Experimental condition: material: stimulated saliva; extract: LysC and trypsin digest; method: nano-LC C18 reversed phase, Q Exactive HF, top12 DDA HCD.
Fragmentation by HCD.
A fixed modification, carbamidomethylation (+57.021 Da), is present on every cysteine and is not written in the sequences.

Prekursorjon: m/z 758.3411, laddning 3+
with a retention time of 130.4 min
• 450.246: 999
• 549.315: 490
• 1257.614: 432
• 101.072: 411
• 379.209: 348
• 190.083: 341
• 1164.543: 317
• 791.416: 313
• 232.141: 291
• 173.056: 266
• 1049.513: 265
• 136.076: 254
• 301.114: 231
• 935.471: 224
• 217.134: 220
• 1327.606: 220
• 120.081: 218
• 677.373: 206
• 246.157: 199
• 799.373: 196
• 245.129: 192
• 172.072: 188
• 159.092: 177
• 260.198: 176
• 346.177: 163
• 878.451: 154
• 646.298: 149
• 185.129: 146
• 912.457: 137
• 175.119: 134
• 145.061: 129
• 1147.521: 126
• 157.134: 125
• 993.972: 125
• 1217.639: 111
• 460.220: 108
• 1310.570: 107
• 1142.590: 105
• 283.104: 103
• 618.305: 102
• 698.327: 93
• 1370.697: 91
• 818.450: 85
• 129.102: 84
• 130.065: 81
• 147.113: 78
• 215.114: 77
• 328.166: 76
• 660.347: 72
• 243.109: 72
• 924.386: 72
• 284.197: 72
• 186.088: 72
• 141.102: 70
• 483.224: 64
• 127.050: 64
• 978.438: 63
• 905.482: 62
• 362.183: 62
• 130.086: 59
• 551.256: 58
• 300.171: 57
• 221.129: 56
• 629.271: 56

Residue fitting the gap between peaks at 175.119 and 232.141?
A residue mass of 57.021, that of glycine (G), matches the observed gap of 57.022.

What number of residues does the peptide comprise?
The peptide is 20 residues long.

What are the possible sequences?
DGQPFTNWYDNGSNQVAFGR - very high, 99%

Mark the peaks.
101.072 imm. Q, 120.081 imm. F, 136.076 imm. Y, 145.061 a_2, 159.092 imm. W, 172.072 internal NG, 173.056 b_2, 175.119 y_1, 186.088 internal GQ, 215.114 y_2-NH3, 217.134 internal PF-CO, 232.141 y_2, 243.109 internal NQ, 245.129 internal PF, 283.104 b_3-H2O, 301.114 b_3, 328.166 internal PFT-H2O, 346.177 internal PFT, 362.183 y_3-NH3, 379.209 y_3, 450.246 y_4, 460.220 internal PFTN, 549.315 y_5, 646.298 internal PFTNW, 660.347 y_6-NH3, 677.373 y_6, 791.416 y_7, 878.451 y_8, 935.471 y_9, 978.438 y_17-NH3++, 1049.513 y_10, 1147.521 y_11-NH3, 1164.543 y_11, 1310.570 y_12-NH3, 1327.606 y_12

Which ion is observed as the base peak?
That's y_4 at m/z 450.246, in other words the last 4 residues (AFGR), charge 1+.

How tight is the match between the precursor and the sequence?
Calculation gives m/z 758.3384, hence an error of +3.6 ppm.

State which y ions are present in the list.
y1, y2, y3, y4, y5, y6, y7, y8, y9, y10, y11 and y12.

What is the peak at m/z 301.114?
m/z 301.114 is labelled b_3, which refers to the first 3 residues (DGQ), charge 1+.